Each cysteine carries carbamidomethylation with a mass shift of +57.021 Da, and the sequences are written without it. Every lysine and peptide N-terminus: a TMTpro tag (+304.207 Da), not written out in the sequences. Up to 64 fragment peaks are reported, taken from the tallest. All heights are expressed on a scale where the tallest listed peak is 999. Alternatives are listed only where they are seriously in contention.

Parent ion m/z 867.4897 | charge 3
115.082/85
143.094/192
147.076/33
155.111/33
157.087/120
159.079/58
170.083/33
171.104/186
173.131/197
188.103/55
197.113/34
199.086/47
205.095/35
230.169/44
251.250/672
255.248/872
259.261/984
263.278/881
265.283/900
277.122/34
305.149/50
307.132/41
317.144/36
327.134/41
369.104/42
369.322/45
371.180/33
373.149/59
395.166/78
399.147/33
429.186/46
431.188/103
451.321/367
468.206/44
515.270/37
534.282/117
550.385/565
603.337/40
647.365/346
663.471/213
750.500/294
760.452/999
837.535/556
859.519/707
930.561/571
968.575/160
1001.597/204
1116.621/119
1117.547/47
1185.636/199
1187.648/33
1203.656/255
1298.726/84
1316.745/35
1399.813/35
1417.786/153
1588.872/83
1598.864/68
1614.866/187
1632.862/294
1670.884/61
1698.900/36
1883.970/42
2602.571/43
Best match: NDLLVAADSITNTMSSLVK
Confidence in the match: 0.99
Competing matches: none close
Chemical formula: C100[13C]14H196N24[15N]4O37S
Calculated monoisotopic mass: 2599.4388 Da
Matched intensity: 50%
Bonds covered: 16 of 18
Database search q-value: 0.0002
Fragment matches: 317.144 TNT internal; 451.321 y1; 534.282 b2; 550.385 y2; 647.365 b3; 663.471 y3; 750.500 y4; 760.452 b4; 837.535 y5; 859.519 b5; 930.561 b6; 968.575 y6; 1001.597 b7; 1116.621 b8; 1185.636 b9-H2O; 1203.656 b9; 1298.726 b10-H2O; 1316.745 b10; 1417.786 b11; 1614.866 b13-H2O; 1632.862 b13; 1670.884 y13

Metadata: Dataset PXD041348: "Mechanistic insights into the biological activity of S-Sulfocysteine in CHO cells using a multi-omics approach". The sample comes from Cricetulus griseus. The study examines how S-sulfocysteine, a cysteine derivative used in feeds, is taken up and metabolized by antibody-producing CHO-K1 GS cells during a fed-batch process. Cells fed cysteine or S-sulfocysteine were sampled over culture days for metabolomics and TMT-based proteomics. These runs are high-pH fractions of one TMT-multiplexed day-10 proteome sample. Recorded for this sample: run type: fraction series; strain: CHO-K1 GS; material: cells; extract: tryptic peptides, high pH reversed-phase fraction; fraction: fraction 4. Cleavage enzyme: trypsin. Source instrument: timsTOF Pro.